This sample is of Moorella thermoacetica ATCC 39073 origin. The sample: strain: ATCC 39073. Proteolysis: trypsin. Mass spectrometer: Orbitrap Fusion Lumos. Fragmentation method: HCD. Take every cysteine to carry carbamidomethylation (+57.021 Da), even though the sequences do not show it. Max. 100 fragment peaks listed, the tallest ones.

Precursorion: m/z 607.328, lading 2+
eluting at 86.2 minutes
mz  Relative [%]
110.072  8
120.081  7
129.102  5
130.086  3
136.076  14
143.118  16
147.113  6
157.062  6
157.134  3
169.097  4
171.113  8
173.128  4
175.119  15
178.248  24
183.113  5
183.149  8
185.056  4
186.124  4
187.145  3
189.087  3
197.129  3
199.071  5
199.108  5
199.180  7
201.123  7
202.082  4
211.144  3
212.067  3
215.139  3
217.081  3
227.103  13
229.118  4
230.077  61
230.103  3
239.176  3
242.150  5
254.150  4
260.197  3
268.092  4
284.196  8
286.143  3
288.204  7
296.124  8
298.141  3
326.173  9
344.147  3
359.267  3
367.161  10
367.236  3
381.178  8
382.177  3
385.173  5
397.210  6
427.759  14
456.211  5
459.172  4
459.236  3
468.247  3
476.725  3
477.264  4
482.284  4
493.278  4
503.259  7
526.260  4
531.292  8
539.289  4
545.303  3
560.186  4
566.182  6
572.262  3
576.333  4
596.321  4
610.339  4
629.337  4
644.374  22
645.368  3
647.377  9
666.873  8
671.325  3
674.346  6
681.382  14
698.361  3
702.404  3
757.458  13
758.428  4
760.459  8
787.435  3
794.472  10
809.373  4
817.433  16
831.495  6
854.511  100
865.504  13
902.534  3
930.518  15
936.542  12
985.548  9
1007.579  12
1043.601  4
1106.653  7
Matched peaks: 175.119 = y1 | 212.067 = b2-NH3 | 288.204 = y2 | 427.759 = y7^2+ | 493.278 = y8^2+ | 531.292 = y4 | 644.374 = y5 | 757.458 = y6 | 854.511 = y7 | 985.548 = y8
Interpretation: NNMPILNEIR
ID confidence: 90%
PTMs: none
Molecular formula: C51H88N16O16S
Explained intensity: 25%
Backbone bonds with an ion: 7 of 9
Likely interfering peptide: GLLLDDVEVIK/2 at m/z 607.36, with 147.113 = y1 | 171.113 = b2 | 260.197 = y2 | 284.196 = b3 | 359.267 = y3 | 702.404 = y6 | 817.433 = y7 | 930.518 = y8 | 1043.601 = y9